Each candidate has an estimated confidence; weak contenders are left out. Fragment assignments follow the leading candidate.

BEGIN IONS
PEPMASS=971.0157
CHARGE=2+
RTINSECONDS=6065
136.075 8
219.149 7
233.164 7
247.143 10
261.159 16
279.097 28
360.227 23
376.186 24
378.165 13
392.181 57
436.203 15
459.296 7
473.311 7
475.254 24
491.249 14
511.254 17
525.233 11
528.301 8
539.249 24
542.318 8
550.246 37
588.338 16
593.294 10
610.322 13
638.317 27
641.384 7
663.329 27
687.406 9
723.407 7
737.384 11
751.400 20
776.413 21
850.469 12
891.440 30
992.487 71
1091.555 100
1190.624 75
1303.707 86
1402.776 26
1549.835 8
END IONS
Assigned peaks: [(136.075, "Y immonium"), (219.149, "internal FV-CO"), (233.164, "internal LF-CO"), (247.143, "internal FV"), (261.159, "internal LF"), (279.097, "b2"), (360.227, "internal LFV"), (376.186, "internal DLF"), (392.181, "b3"), (436.203, "y4"), (459.296, "internal FVLV"), (473.311, "internal LFVL"), (475.254, "internal DLFV"), (511.254, "a4"), (539.249, "b4"), (550.246, "y5"), (610.322, "a5"), (638.317, "b5"), (663.329, "y6"), (723.407, "a6"), (751.400, "b6"), (776.413, "y7"), (850.469, "b7"), (891.440, "y8"), (992.487, "y9"), (1091.555, "y10"), (1190.624, "y11"), (1303.707, "y12"), (1402.776, "y13"), (1549.835, "y14")]
Rank 1: YDLFVLVVTDIINSDSK - near certain
Formula: C89H141N19O29
Precursor error: +1.3 ppm
Intensity explained: 89%
Cleavages seen: 12 of 16
Source protein: Probable manganese-dependent inorganic pyrophosphatase (ppaC, P65752)
Residues: 247-263
Order taken from the database: Y1-D2, S14-K17

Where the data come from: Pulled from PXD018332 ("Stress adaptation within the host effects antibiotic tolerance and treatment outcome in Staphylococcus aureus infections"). Biological source: Staphylococcus aureus. Proteolysis: trypsin. Measurements were performed with Q Exactive as the instrument.